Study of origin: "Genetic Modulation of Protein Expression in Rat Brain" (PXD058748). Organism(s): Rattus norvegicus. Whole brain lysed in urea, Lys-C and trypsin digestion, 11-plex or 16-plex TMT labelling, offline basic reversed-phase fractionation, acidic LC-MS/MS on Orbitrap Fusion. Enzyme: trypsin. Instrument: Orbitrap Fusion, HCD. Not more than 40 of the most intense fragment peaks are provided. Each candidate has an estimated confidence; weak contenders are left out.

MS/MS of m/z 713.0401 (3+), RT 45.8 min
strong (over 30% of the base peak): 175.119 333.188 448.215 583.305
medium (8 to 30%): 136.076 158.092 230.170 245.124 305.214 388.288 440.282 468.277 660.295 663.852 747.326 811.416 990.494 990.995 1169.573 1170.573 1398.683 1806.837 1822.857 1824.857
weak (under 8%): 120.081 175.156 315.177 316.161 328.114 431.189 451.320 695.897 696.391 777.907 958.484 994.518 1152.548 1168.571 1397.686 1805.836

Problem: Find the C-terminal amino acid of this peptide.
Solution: The residue is arginine (R).

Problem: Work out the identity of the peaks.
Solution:
m/z 175.12: y1
m/z 333.19: y3
m/z 448.22: y4
m/z 660.30: y6
m/z 747.33: y7
m/z 663.85: y9 2+
m/z 777.91: y11 2+
m/z 468.28: b1
m/z 583.31: b2
m/z 696.39: b3
m/z 811.42: b4
m/z 958.48: b5
m/z 695.90: b6 2+
m/z 158.09: y1-NH3
m/z 245.12: y2-NH3
m/z 315.18: y3-H2O
m/z 316.16: y3-NH3
m/z 431.19: y4-NH3
m/z 440.28: a1
m/z 328.11: int. PDD
m/z 120.08: immonium F
m/z 136.08: immonium Y
m/z 305.21: cleaved tag

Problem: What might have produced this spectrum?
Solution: {"[+304.2071]-YDLDFK[+304.2071]SPDDASR": "99%"}

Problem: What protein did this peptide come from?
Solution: Alpha-enolase (Eno1, P04764), residues 257 to 269 (other genes whose proteins hold it: 2).

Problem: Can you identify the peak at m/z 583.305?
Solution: It is b2 at m/z 583.305: the first 2 residues (YD), charge 1+.

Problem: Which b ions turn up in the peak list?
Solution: b1, b2, b3, b4, b5 and b6.

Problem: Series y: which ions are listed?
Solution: y1, y3, y4, y6, y7, y9 and y11.